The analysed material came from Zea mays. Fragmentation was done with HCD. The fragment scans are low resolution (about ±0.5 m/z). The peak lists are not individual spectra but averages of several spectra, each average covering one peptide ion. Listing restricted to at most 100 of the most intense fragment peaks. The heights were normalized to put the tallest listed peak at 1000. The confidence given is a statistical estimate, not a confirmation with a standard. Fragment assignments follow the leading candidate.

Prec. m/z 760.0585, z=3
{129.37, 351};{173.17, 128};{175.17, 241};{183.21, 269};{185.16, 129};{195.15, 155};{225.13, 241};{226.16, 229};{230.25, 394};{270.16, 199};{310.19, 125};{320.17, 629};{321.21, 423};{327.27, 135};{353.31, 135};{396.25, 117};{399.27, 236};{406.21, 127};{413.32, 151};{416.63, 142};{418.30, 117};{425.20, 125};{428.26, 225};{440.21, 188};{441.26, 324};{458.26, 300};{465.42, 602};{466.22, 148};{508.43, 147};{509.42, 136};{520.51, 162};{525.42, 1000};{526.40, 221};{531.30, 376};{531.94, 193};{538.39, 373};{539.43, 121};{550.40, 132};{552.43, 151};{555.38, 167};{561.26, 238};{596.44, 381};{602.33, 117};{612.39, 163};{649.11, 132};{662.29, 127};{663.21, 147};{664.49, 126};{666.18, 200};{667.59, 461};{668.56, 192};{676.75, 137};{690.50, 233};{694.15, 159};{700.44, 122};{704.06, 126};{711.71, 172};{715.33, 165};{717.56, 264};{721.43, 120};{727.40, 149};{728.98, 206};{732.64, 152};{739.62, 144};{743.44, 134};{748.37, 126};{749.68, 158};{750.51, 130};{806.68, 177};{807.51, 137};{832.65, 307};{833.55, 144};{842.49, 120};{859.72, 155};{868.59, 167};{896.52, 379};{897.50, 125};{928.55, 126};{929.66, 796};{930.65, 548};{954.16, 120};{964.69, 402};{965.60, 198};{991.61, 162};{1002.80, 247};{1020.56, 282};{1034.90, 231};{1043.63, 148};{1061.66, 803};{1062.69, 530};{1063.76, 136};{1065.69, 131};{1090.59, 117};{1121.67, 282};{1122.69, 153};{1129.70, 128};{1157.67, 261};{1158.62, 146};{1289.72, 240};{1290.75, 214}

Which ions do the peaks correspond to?
mz,ion
175.17,y1 +R
428.26,y4 +PGV
525.42,y5 +P
596.44,y6 +A
667.59,y7 +A
928.55,y9 +NM[+15.9949]
1129.70,y11 +SN
225.13,b2 +HS
425.20,b4 +SL
538.39,b5 +I
806.68,b15++
526.40,y5 M+1
539.43,b5 M+1
668.56,y7 M+1

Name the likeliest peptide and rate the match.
{"HSSLIKPDSALSNNM[+15.9949]AAPPGVR": "secure, 99%"}